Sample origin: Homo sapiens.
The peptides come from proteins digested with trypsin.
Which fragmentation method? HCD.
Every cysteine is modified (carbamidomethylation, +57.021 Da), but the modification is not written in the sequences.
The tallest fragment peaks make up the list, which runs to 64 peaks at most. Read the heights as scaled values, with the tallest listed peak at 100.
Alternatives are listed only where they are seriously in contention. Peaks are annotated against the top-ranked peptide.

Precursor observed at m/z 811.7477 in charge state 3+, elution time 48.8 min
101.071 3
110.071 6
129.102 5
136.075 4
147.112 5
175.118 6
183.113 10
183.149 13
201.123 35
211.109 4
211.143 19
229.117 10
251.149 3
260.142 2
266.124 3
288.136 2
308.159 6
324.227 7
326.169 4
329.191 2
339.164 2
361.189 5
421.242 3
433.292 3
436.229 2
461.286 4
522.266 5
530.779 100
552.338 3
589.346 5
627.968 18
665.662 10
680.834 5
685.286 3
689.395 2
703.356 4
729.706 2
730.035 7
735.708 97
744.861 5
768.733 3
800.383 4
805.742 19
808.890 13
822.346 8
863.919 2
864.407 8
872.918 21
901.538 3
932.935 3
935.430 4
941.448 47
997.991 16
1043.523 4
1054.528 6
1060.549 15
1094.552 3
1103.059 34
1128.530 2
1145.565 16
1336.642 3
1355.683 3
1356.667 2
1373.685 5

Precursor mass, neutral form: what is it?
2432.221 Da. Working: subtract the proton mass 1.00728 from the m/z, then multiply by 3.

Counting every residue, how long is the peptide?
Its length is 20 residues.

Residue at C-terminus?
Arginine, i.e. R.

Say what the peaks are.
{"y1 +R": 175.118, "y3 +NF": 436.229, "y5 2+ +RE": 361.189, "y8 +PLE": 1060.549, "y8 2+": 530.779, "y11 2+ +GQD": 680.834, "y12 2+ +Q": 744.861, "y13 2+ +Q": 808.890, "y14 2+ +Q": 872.918, "y15 2+ +H": 941.448, "y16 2+ +L": 997.991, "y17 2+ +L": 1054.528, "y18 2+ +P": 1103.059, "y18 3+": 735.708, "y19 3+ +V": 768.733, "b2 +EV": 229.117, "b3 +P": 326.169, "b5 +LL": 552.338, "b6 +H": 689.395, "b12": 1373.685, "y5-H2O": 703.356, "y8-NH3": 1043.523, "y8-NH3 2+": 522.266, "y13-NH3 2+": 800.383, "y14-H2O 2+": 863.919, "y14-NH3 2+": 864.407, "y15-NH3 2+": 932.935, "y18-NH3 2+": 1094.552, "b2-H2O": 211.109, "b3-H2O": 308.159, "b4-H2O": 421.242, "a2": 201.123, "p-H2O 3+": 805.742, "internal PL-CO": 183.149, "internal PL": 211.143, "internal LH": 251.149, "internal HQ": 266.124, "internal PLL": 324.227, "internal PLLH": 461.286, "internal PLLHQ": 589.346, "immonium Q": 101.071, "immonium H": 110.071}

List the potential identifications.
  EVPLLHQQQGQDPLERENFR (prob. 99%)